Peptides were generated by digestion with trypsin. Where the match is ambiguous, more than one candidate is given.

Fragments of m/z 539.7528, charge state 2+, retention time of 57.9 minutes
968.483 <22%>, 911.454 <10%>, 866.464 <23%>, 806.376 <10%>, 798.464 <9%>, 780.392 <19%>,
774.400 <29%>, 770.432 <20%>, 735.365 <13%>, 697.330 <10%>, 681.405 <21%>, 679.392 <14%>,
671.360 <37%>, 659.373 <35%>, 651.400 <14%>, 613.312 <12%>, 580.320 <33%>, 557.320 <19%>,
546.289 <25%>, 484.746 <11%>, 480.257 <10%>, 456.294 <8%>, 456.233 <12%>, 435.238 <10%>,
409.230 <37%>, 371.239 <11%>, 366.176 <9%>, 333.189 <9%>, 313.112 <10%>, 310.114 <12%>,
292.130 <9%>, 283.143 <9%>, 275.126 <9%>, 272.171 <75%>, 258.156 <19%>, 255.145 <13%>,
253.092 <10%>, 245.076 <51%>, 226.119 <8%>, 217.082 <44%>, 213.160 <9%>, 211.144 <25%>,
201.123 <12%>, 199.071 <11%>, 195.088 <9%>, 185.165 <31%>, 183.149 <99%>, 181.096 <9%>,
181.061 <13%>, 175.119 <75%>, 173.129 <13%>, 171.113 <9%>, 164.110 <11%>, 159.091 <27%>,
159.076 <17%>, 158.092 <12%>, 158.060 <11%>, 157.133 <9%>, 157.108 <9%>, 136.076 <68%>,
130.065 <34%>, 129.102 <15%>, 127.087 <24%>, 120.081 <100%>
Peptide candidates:
* DEVNWLM[+15.9949]R, probability 95%
Modified residues: oxidation on M7
Chemical formula: C46H71N13O15S
Monoisotopic mass: 1077.4913 Da
Explained intensity: 24%
Protein match: CYRIA/CYRIB Rac1 binding domain-containing protein (PTSG_05464, F2UBA5)
Position in protein: 379-386
Order not shown by the fragments: D1-E2, N4-W5, L6-M7
Peak labels: 175.119 = y1 +R, 435.238 = y3 +LM[+15.9949], 735.365 = y5 +NW, 245.076 = b2 +DE, 157.108 = y1-H2O, 158.092 = y1-NH3, 258.156 = y2-CH4SO, 371.239 = y3-CH4SO, 557.320 = y4-CH4SO, 671.360 = y5-CH4SO, 770.432 = y6-CH4SO, 217.082 = a2, 159.091 = immonium W